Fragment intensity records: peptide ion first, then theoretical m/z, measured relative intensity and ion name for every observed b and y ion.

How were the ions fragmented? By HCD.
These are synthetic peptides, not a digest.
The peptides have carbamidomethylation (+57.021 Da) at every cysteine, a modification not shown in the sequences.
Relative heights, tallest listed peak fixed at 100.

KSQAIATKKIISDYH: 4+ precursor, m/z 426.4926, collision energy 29
156.08;88 [y1]
172.60;2 [b3++]
208.12;3 [b4++]
216.13;4 [b2]
261.10;2 [y4++]
264.66;3 [b5++]
300.18;1 [b6++]
317.65;3 [y5++]
319.14;75 [y2]
344.19;21 [b3]
368.87;5 [y9+++]
374.19;1 [y6++]
392.55;14 [y10+++]
394.92;1 [b11+++]
414.75;1 [b8++]
415.23;100 [b4]
430.25;2 [y11+++]
434.17;14 [y3]
438.23;8 [y7++]
453.93;1 [y12+++]
462.28;3 [b13+++]
478.80;7 [b9++]
502.28;20 [y8++]
521.20;69 [y4]
525.62;14 [y14+++]
528.31;19 [b5]
535.34;7 [b10++]
552.81;33 [y9++]
588.32;91 [y10++]
591.88;1 [b11++]
599.35;4 [b6]
634.28;28 [y5]
644.87;11 [y11++]
680.39;18 [y12++]
692.91;1 [b13++]
700.40;2 [b7]
747.37;20 [y6]
828.49;2 [b8]
875.46;17 [y7]
1003.56;3 [y8]

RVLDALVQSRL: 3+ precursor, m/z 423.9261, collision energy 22
132.10;1 [y1]
242.65;1 [b4++]
252.15;5 [y4++]
256.18;1 [b2]
278.17;2 [b5++]
288.20;1 [y2]
301.68;17 [y5++]
334.71;4 [b6++]
358.23;1 [y6++]
369.26;1 [b3]
375.24;21 [y3]
384.24;4 [b7++]
448.27;1 [b8++]
484.29;11 [b4]
491.79;1 [b9++]
503.29;100 [y4]
555.32;70 [b5]
557.33;2 [y10++]
569.84;4 [b10++]
602.36;47 [y5]
668.41;94 [b6]
715.45;2 [y6]
767.48;9 [b7]
786.48;1 [y7]

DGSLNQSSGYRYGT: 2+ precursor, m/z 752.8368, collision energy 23
120.07;2 [y1]
173.06;2 [b2]
177.09;3 [y2]
260.09;22 [b3]
340.15;23 [y3]
373.17;16 [b4]
487.21;13 [b5]
496.25;47 [y4]
509.73;2 [y9++]
566.75;12 [y10++]
583.27;15 [b11++]
615.27;28 [b6]
623.30;17 [y11++]
659.31;17 [y5]
664.80;39 [b12++]
666.81;18 [y12++]
693.31;32 [b13++]
695.32;11 [y13++]
702.31;17 [b7]
716.34;49 [y6]
789.34;7 [b8]
803.37;61 [y7]
846.36;4 [b9]
890.40;100 [y8]
1009.42;9 [b10]
1018.46;42 [y9]
1132.50;56 [y10]
1165.52;18 [b11]
1245.59;3 [y11]
1328.59;1 [b12]

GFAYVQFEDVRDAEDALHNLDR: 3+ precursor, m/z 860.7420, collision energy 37
175.12;60 [y1]
205.10;100 [b2]
259.14;6 [y4++]
276.13;97 [b3]
290.15;7 [y2]
439.20;9 [b4]
517.27;14 [y4]
654.33;13 [y5]
712.85;5 [y12++]
762.38;70 [y13++]
819.90;12 [y14++]
838.45;41 [y7]
953.48;11 [y8]
957.95;22 [y16++]
1021.98;24 [y17++]
1071.51;32 [y18++]
1153.05;13 [y19++]
1153.56;36 [y10]
1268.59;9 [y11]